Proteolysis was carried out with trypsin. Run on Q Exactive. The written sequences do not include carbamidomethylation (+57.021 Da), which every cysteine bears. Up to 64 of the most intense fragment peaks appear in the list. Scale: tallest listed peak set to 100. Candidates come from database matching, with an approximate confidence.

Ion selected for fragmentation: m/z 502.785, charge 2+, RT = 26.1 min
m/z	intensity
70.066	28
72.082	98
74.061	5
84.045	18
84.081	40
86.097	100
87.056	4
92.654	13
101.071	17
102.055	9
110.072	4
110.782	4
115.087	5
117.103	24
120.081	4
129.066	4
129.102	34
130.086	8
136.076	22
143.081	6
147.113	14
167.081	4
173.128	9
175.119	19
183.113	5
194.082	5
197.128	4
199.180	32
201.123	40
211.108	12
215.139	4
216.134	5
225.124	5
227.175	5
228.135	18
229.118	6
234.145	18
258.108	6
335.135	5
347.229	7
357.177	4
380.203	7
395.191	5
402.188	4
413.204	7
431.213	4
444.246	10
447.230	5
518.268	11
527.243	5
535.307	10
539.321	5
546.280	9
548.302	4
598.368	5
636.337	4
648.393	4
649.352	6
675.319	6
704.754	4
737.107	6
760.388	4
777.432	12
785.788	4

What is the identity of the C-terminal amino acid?
Lysine (K).

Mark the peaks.
- y1 +K, 147.113
- y2 +S, 234.145
- y3 +I, 347.229
- y5 +ST, 535.307
- y6 +I, 648.393
- y7 +E, 777.432
- b2 +VQ, 228.135
- b3 +E, 357.177
- y1-18, 129.102
- y1-17, 130.086
- y2-18, 216.134
- y8-18^2, 444.246
- b2-17, 211.108
- internal EIST, 431.213
- Imm-V, 72.082
- Imm-T, 74.061
- Imm-E-18, 84.045
- Imm-K-17, 84.081
- Imm-L/I, 86.097
- Imm-Q, 101.071
- Imm-E, 102.055

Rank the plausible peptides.
1. VQEISTISK (confidence 0.99)

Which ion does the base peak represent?
m/z 86.097 represents Imm-L/I, namely the immonium ion of leucine or isoleucine.

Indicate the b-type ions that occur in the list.
b2 and b3.

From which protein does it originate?
RILP-like protein 2 (rilp, A0A671XL02), residues 183 to 191.

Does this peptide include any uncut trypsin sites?
Count: 0.